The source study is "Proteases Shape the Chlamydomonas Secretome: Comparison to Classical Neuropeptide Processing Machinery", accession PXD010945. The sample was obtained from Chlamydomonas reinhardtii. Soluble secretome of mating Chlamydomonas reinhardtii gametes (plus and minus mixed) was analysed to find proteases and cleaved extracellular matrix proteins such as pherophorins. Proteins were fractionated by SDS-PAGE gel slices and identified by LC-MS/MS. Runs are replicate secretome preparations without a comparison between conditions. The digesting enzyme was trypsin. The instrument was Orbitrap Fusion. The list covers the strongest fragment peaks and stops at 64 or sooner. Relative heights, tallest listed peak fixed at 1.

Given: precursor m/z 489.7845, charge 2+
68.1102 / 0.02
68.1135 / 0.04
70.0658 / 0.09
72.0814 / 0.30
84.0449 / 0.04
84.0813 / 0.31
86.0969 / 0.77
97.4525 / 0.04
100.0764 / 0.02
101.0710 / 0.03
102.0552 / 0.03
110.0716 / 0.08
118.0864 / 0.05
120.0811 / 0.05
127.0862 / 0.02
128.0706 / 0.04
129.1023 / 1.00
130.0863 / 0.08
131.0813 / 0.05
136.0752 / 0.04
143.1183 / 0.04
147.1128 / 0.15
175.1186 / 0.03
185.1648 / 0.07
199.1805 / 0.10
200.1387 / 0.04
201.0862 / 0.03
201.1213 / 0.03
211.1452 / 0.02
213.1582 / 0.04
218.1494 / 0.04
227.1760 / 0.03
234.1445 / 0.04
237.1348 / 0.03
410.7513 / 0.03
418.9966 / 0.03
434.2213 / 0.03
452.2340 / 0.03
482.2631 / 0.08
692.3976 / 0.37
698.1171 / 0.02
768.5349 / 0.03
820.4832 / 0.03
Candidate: unidentified
Precursor neutral mass: 977.554 Da